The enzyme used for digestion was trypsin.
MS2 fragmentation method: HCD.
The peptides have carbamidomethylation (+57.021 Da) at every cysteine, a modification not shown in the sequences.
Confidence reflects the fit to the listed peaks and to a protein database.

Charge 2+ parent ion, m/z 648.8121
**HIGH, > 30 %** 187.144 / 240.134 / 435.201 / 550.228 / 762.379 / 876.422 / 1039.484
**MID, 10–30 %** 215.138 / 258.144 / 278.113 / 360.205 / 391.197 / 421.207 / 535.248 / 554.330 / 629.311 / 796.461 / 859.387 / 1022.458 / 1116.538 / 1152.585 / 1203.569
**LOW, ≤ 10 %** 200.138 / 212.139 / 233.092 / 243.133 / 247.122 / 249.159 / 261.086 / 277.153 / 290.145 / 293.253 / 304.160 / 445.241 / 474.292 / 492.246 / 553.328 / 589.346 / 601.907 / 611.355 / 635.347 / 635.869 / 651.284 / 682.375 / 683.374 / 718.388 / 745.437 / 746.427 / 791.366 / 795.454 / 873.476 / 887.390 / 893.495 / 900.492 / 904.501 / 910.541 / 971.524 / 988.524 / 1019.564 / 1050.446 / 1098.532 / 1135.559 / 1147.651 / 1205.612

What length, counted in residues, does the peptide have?
Residue count: 10.

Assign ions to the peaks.
304.160 y2, 435.201 y3, 550.228 y4, 762.379 y6, 876.422 y7, 1039.484 y8, 258.144 b2, 421.207 b3, 535.248 b4, 859.387 y7-NH3, 1022.458 y8-NH3, 240.134 b2-H2O, 249.159 int. IY-CO, 277.153 int. IY, 278.113 int. YN, 391.197 int. IYN

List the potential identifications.
[+43.0058]-TIYNLVDMER
Certainty: 99%

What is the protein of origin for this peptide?
Integrator complex subunit 13 (INTS13, Q9NVM9), residues 497 to 506.